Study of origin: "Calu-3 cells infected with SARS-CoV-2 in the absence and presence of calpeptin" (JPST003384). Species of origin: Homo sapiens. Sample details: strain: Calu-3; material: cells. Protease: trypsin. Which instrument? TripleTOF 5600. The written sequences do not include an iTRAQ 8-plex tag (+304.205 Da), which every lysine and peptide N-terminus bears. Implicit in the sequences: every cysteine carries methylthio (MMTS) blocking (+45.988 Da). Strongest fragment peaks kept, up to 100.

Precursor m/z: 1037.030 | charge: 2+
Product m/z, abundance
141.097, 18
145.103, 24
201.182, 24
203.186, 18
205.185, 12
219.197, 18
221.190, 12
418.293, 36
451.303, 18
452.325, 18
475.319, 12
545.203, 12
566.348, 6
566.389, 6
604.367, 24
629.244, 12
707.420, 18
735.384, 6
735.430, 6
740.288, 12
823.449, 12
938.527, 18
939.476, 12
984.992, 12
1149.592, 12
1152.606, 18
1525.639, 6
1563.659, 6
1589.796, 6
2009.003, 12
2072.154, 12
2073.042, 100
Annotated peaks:
566.348	y(2) +DK
823.449	y(5) +AAD
418.293	b(1) +L
475.319	b(2) +G
604.367	b(3) +E
735.384	y(4)-NH3
Top hit: LGEMWNNTAADDK, probability 0.90
Modified residues: only the fixed ones; Monoisotopic mass: 2072.0458 Da; Bonds covered: 5 of 12; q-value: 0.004; Measured neutral mass: 2072.045 Da; Stretches of unproven order: M4-T8, A9-D11, D12-K13